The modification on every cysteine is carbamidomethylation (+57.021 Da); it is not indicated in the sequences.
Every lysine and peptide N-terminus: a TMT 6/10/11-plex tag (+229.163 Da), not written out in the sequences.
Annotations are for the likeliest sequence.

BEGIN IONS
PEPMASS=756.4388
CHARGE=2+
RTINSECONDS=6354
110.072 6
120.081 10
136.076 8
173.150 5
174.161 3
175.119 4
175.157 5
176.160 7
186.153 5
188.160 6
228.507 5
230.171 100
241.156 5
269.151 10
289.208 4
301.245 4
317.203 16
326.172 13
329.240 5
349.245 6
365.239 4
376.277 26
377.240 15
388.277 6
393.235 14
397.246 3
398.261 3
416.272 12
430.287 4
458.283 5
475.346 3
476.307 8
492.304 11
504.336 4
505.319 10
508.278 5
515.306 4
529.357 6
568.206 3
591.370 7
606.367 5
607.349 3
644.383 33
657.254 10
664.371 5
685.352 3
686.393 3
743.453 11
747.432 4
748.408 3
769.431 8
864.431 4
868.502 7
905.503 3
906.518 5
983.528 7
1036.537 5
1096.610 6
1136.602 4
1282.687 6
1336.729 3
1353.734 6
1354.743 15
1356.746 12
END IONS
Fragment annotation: 136.076 immonium Y | 230.171 tag ion | 289.208 a1 | 317.203 b1 | 376.277 y1 | 388.277 a2 | 398.261 b2-H2O | 416.272 b2 | 505.319 y2 | 529.357 b3 | 606.367 y3 | 644.383 b4 | 743.453 b5 | 747.432 precursor-H2O 2+ | 769.431 y4 | 868.502 y5 | 906.518 b6 | 983.528 y6 | 1096.610 y7 | 1136.602 b8
Candidates:
1) SVIDVYTEK (99%)
Formula: C63[13C]8H116N12[15N]2O21; Theoretical neutral mass: 1510.8649 Da; Explained intensity: 51%; Bonds covered: 8 of 8; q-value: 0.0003; Protein match: 2-oxoglutarate dehydrogenase, mitochondrial (KGD1, P20967); Protein positions: 530-538; Order not fixed by the main ion series: none

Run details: Derived from Saccharomyces cerevisiae. The study asks which nuclear proteins change in abundance in the earliest stages of replicative aging in budding yeast. Nuclei from young daughter cells (about 0-2 generations) and moderately aged mother cells (about 6-7 generations) from mini-chemostat aging devices were compared by TMT proteomics, with 5 biological replicates per group multiplexed together. The sample: strain: BY4743 (diploid); material: isolated nuclei. Proteolysis: trypsin. Spectra were acquired on Q Exactive.